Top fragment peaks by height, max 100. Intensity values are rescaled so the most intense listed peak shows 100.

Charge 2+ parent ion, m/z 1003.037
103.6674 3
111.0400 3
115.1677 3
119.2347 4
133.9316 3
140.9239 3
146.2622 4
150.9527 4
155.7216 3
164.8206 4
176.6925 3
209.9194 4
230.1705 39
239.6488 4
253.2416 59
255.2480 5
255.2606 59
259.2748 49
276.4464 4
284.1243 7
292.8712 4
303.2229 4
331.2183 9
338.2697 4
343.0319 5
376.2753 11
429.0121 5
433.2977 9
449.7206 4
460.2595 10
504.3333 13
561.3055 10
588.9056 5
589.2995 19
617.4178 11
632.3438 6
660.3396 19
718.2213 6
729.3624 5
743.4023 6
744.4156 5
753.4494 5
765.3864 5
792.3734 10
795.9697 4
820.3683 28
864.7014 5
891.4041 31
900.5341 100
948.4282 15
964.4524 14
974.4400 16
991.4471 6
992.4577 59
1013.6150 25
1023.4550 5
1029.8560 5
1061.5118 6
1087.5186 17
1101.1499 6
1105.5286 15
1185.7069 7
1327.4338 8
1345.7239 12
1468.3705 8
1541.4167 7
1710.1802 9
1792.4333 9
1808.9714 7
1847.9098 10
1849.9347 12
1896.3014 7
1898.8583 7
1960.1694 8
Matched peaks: y7 = 900.53; b7 = 992.46; tag ion = 230.17; b6 = 891.40; b5 = 820.37; y8 = 1013.62; b3 = 589.30; b4 = 660.34; b8-H2O = 1087.52; b7-H2O = 974.44; b8 = 1105.53; a7 = 964.45; y3 = 504.33; y11 = 1345.72; y1 = 376.28; y4 = 617.42; b2 = 460.26; a5 = 792.37; a3 = 561.31; y2 = 433.30; b1 = 331.22; PGE internal = 284.12; y10 = 1185.71; a4 = 632.34; a1 = 303.22
What it could be:
- [TMT6plex]-TEEAC[Carbamidomethyl]ATLPGELAGK[TMT6plex], probability 99%
Mods: a TMT 6/10/11-plex tag on the N-terminus, carbamidomethylation on C5 and a TMT 6/10/11-plex tag on K15 | Bond coverage: 12 of 14 | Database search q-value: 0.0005 | Protein: Arginine kinase (MGAL_10B039074, A0A8B6G3L2) | Residues: 168-182 | Organism: Mytilus galloprovincialis

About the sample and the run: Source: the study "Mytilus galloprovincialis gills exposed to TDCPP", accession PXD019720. Sample species: Mytilus galloprovincialis. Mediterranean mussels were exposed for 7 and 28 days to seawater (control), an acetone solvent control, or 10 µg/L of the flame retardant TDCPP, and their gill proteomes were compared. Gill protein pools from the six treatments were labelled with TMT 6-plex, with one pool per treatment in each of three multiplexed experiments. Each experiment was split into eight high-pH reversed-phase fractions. Proteolysis was carried out with trypsin. MS instrument: LTQ Orbitrap Elite.